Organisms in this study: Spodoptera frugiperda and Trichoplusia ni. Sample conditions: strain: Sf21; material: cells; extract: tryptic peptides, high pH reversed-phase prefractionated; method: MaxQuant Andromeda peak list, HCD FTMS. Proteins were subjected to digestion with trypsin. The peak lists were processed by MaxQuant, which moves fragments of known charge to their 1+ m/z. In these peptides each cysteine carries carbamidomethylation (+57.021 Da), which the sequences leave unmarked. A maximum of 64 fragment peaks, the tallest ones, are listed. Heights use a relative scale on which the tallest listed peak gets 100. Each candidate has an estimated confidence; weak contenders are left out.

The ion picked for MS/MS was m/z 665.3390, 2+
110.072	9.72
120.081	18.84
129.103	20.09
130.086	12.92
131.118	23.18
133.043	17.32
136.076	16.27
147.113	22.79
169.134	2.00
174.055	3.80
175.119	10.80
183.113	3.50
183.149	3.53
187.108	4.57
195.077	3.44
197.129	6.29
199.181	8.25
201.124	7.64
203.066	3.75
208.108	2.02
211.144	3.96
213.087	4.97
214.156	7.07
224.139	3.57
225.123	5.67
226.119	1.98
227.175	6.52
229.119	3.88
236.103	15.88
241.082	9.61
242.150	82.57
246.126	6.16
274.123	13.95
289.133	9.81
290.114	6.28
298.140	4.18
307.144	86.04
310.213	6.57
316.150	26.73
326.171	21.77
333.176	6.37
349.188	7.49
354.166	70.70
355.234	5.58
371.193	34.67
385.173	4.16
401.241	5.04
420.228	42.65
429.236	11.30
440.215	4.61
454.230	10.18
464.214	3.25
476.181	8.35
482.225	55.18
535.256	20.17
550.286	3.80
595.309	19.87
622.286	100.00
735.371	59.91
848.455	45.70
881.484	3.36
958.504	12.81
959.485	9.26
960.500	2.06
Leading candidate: [Gln->pyro-Glu]-QELQLISDLCK, probability 99%
Mass error: -0.9 ppm
Observed mass: 1328.663 Da
Matched peaks: y1-H2O at 129.10; y1-NH3 at 130.09; imm. C(cam) at 133.04; y1 at 147.11; internal IS-H2O at 183.11; internal LI-CO at 199.18; internal IS at 201.12; internal SD at 203.07; a2 at 213.09; internal LQ-CO at 214.16; internal LI at 227.18; internal DL at 229.12; b2 at 241.08; internal LQ at 242.15; internal LC-CO at 246.13; internal LC at 274.12; y2-H2O at 289.13; y2-NH3 at 290.11; internal ISD-H2O at 298.14; y2 at 307.14; internal ISD at 316.15; a3 at 326.17; b3 at 354.17; internal LQL at 355.23; internal ELQ at 371.19; y3 at 420.23; internal LISD at 429.24; a4 at 454.23; b4-H2O at 464.21; internal SDLC at 476.18; b4 at 482.23; y4 at 535.26; b5 at 595.31; y5 at 622.29; y6 at 735.37; y7 at 848.46; y8-H2O at 958.50; y8-NH3 at 959.49